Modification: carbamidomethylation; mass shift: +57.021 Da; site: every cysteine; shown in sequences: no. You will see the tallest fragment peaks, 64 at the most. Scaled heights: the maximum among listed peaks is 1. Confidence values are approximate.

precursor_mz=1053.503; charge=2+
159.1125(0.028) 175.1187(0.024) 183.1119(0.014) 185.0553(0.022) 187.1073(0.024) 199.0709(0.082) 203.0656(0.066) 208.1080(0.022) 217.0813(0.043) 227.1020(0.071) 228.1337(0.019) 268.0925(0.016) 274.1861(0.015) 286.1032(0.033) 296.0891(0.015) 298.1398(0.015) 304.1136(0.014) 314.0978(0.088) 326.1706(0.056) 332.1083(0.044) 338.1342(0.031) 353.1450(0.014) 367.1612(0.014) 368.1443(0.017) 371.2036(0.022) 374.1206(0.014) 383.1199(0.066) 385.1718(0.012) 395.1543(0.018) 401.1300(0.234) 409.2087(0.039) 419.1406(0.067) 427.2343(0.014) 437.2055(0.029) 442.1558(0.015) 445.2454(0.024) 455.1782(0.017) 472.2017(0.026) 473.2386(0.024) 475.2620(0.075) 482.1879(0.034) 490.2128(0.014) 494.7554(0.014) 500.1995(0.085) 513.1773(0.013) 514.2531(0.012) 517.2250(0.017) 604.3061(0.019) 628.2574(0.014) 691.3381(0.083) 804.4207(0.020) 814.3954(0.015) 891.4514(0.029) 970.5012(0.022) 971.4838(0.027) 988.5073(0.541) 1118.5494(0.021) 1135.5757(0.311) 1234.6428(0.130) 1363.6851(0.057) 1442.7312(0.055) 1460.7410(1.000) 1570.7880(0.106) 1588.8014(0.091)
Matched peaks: 1460.7410 is y13+; 988.5073 is y9+; 1135.5757 is y10+; 401.1300 is b4-H2O+; 1234.6428 is y11+; 1570.7880 is y14-H2O+; 1588.8014 is y14+; 314.0978 is b3-H2O+; 500.1995 is b5-H2O+; 691.3381 is y6+; 199.0709 is int(SE-H2O); 475.2620 is y4+; 227.1020 is int(PE); 419.1406 is b4+; 203.0656 is b2+; 1363.6851 is y12+; 326.1706 is int(PEV); 1442.7312 is y13-H2O+; 332.1083 is b3+; 217.0813 is int(SE); 891.4514 is y8+; 159.1125 is int(SV-CO); 971.4838 is y9-NH3+; 445.2454 is int(FPSI); 175.1187 is y1+; 187.1073 is int(SV); 473.2386 is int(PEVF); 185.0553 is b2-H2O+; 970.5012 is y9-H2O+; 371.2036 is y3-NH3+; 1118.5494 is y10-NH3+; 804.4207 is y7+; 228.1337 is int(VQ); 604.3061 is y5+; 274.1861 is y2+; 628.2574 is b6-H2O+; 494.7554 is y9++; 304.1136 is a3+; 514.2531 is int(PSISE)
First choice: DSESVQPEVFPSISESNVR 0.99
Modified residues: none
Intensity explained: 87%
Protein: Phosphatidylcholine transfer protein (C06H2.2, Q17764)
Organism: Caenorhabditis elegans
Neutral mass: 2104.991 Da
Termini: one end was not made by the enzyme
Order not fixed by the main ion series: D1-S2, S16-N17

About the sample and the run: Sample origin: Caenorhabditis elegans. Experimental condition: strain: syp-4::ha(ie29); gfp::cosa-1(meIs8); genotype: HA-tagged SYP-4, GFP-tagged COSA-1; material: meiotic nuclei from germline; time: young adult (48 hours after L1); medium: peptone-enriched nematode growth medium with E. coli OP50; treatment: bait: anti-HA antibody (SYP-4::HA); extract: anti-HA immunoprecipitation, in-gel digestion. Digestion was done with chymotrypsin.